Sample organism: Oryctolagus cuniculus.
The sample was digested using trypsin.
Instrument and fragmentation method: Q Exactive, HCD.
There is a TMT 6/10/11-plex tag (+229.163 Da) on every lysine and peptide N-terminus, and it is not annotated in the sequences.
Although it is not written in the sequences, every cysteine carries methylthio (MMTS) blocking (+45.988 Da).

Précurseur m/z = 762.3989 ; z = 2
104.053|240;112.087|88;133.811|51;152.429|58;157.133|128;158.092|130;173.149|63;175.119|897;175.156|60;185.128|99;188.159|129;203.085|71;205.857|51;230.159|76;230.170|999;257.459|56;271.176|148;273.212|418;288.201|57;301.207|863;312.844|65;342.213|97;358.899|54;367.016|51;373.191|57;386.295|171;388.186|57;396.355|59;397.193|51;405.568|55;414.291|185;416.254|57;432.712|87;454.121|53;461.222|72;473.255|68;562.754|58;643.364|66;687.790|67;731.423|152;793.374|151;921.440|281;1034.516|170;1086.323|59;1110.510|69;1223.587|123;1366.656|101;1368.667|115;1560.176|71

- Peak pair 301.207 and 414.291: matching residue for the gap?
  A difference of 113.084 is observed; it matches leucine or isoleucine (L/I), residue mass 113.084.

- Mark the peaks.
  175.119 y1; 288.201 y2; 731.423 y7; 1110.510 y10; 1223.587 y11; 301.207 b1; 414.291 b2; 793.374 b5; 921.440 b7; 1034.516 b8; 158.092 y1-NH3; 271.176 y2-NH3; 342.213 y3-NH3; 473.255 y4-NH3; 643.364 y6-NH3; 273.212 a1; 386.295 a2; 157.133 internal AL-CO; 185.128 internal AL; 203.085 internal MA; 373.191 internal AGLM; 104.053 immonium M; 112.087 immonium R-NH3; 230.170 intact tag

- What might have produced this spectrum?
  AICTEAGLMALR (confidence 0.99)